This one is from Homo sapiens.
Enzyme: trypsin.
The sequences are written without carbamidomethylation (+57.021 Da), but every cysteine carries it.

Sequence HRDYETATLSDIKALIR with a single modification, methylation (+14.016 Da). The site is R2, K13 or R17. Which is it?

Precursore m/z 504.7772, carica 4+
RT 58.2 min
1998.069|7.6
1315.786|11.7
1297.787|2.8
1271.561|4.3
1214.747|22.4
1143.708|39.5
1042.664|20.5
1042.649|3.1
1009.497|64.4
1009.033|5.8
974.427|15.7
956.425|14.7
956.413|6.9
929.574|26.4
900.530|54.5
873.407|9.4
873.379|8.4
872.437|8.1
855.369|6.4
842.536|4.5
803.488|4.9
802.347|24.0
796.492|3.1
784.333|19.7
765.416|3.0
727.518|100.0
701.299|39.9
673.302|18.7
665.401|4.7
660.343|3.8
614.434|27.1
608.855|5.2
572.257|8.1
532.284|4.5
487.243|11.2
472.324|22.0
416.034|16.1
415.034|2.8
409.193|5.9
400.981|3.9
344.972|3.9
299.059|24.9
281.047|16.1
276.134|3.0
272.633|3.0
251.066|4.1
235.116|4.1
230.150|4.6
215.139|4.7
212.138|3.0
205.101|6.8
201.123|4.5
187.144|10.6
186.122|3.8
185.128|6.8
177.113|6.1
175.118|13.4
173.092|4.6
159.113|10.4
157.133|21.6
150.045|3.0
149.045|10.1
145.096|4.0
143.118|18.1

Site = K13; peptide = HRDYETATLSDIK[+14.0157]ALIR. Placement on K13 fits y1 at 175.118 and y4 at 472.324; placement on R17 does not. With the modification on K13 there is a fit to b5 at 701.299, y6 at 727.518 and y10 at 1143.708; with it on R2 there is not.

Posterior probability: 90%
Annotated peaks:
y6	727.518
b5	701.299
y10	1143.708
y5	614.434
y8	929.574
b6	802.347
y11	1214.747
y4	472.324
internal AL-CO	157.133
y9	1042.664
b6-H2O	784.333
a5	673.302
b8	974.427
b8-H2O	956.425
y1	175.118
y12	1315.786
internal TL-CO	187.144
b7	873.379
b4	572.257
b3^2	205.101
internal AL	185.128
b7-H2O	855.369
b3	409.193
internal TL	215.139
internal TA	173.092
y7	842.536
internal LS	201.123
b11-H2O	1271.561
internal TA-CO	145.096
y12-H2O	1297.787